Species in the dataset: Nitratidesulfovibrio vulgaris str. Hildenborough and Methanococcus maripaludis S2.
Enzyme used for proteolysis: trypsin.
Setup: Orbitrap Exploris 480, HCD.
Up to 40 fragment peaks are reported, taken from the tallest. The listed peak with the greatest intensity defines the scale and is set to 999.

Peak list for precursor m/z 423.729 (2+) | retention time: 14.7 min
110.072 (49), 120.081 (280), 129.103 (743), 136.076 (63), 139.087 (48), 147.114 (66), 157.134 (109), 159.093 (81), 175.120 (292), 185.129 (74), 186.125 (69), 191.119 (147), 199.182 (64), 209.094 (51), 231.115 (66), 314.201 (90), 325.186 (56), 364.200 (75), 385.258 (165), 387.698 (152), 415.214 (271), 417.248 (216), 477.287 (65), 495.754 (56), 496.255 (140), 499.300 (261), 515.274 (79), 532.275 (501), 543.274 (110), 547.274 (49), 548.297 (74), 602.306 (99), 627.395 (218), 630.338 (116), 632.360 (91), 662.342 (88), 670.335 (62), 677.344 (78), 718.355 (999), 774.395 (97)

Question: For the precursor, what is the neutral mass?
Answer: It comes to 845.443 Da, via (m/z − 1.00728) × 2.

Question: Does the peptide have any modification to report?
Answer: The answer is no.

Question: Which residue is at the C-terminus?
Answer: That is arginine (R).

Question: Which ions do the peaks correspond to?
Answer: y6 at 718.355; y1 at 175.120; prec-NH3 2+ at 415.214; b2 at 186.125; Y immonium at 136.076

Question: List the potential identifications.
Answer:
- KGYPPER - fairly high, 85%

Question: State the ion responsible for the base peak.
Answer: Peak at m/z 718.355, assigned y6: the last 6 residues (GYPPER), charge 1+.

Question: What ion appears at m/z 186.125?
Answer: m/z 186.125, ion b2, the first 2 residues (KG), charge 1+.